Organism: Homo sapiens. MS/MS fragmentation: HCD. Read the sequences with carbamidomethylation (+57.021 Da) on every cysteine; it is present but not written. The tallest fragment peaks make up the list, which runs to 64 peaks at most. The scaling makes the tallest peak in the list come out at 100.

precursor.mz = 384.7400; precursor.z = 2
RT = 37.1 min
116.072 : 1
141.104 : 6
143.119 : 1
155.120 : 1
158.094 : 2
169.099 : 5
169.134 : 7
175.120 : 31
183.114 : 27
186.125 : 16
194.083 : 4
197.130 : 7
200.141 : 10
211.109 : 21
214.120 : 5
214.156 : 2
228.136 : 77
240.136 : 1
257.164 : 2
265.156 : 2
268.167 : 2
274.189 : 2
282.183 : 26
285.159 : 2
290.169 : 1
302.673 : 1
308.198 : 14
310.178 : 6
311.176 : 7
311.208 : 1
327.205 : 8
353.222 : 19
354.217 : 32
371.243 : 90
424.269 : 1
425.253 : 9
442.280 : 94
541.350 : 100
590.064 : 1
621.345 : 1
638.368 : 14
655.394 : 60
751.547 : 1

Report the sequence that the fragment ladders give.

Charge 2+ and m/z 384.7400 put the neutral mass of the precursor at 767.465 Da.

y ladder, read from the C-terminal end, beginning with water plus a proton (19.018):
y1 175.120: +156.102 = R
y2 274.189: +99.069 = V
y3 371.243: +97.054 = P
y4 442.280: +71.037 = A
y5 541.350: +99.070 = V
y6 655.394: +114.044 = N
Last y ion to whole peptide (MH+): 113.08 = L/I

b series, reading in from the N-terminus, initial value a proton (1.007):
b2 228.136: +227.129 = a mass that would fit A + R, or L/I + N, or Q + V
b3 327.205: +99.069 = V

For the matched peptide, LNVAPVR, the calculated mass is 767.465 Da. The ladders do not distinguish L from I.

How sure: 0.90
Ion assignments:
541.350,y5+
442.280,y4+
371.243,y3+
228.136,b2+
655.394,y6+
354.217,y3-NH3+
175.120,y1+
211.109,b2-NH3+
186.125,internal NV-CO
638.368,y6-NH3+
200.141,a2+
425.253,y4-NH3+
327.205,b3+
197.130,internal PV
169.134,internal PV-CO
141.104,internal AP-CO
310.178,b3-NH3+
169.099,internal AP
214.120,internal NV
274.189,y2+
158.094,y1-NH3+
285.159,internal NVA
257.164,y2-NH3+
268.167,internal VAP
424.269,y4-H2O+